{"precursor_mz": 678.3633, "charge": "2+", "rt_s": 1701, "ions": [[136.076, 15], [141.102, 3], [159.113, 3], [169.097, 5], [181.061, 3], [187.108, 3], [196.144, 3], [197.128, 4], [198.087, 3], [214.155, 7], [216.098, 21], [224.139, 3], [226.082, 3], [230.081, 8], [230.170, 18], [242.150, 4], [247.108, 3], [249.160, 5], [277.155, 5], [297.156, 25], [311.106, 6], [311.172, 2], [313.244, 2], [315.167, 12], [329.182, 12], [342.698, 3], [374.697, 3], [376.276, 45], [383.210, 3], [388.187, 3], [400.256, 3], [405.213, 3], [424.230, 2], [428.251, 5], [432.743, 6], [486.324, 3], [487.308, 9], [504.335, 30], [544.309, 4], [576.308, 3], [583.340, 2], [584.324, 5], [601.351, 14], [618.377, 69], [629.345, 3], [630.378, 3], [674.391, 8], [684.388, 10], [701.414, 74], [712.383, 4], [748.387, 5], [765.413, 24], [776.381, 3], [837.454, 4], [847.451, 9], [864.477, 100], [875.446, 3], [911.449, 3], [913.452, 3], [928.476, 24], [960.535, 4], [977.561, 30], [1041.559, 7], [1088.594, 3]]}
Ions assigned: 136.076 imm Y | 159.113 a2 | 169.097 b2-18 | 187.108 b2 | 198.087 internal SQ-18 | 214.155 internal QL-28 | 216.098 internal SQ | 230.170 cleaved tag | 242.150 internal QL | 249.160 internal LY-28 | 277.155 internal LY | 297.156 b3-18 | 311.106 internal YM[+15.9949] | 311.172 internal SQL-18 | 315.167 b3 | 329.182 internal SQL | 374.697 y4-17^2 | 376.276 y1 | 383.210 y4^2 | 400.256 a4 | 405.213 internal QLY | 428.251 b4 | 486.324 y2-18 | 487.308 y2-17 | 504.335 y2 | 601.351 y3-17 | 618.377 y3 | 701.414 y4-64 | 748.387 y4-17 | 765.413 y4 | 864.477 y5-64 | 911.449 y5-17 | 928.476 y5 | 977.561 y6-64 | 1041.559 y6
Likeliest peptide: VSQLYM[+15.9949]NQK[+229.1629]
Confidence: 0.99
Runners-up: none
Modified residues: oxidation on M6 and a TMT 6/10/11-plex tag on K9
Formula: C56[13C]4H99N14[15N]O18S
Theoretical neutral mass: 1354.7118 Da
Share of listed intensity explained: 84%
Bond coverage: 7 of 8
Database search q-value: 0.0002
From protein: Glycogen phosphorylase, liver form (Pygl, Q9ET01)
Residues: 788-796
Species: Mus musculus
Neutral mass: 1354.712 Da
Order taken from the database: V1-S2

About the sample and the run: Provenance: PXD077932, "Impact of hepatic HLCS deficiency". Sample source (organism): Mus musculus. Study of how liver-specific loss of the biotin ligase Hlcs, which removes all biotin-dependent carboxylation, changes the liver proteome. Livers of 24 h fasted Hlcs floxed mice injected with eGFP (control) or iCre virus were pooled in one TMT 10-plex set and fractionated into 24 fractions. Recorded for this sample: run type: fraction series; material: liver; genotype: Hlcs floxed; time: 24 h fasted; tmt mix: eGFP-injected control and iCre-injected Hlcs liver knockout; fraction: 18. Proteolytic enzyme: trypsin. Acquisition: HCD on Orbitrap Fusion Lumos.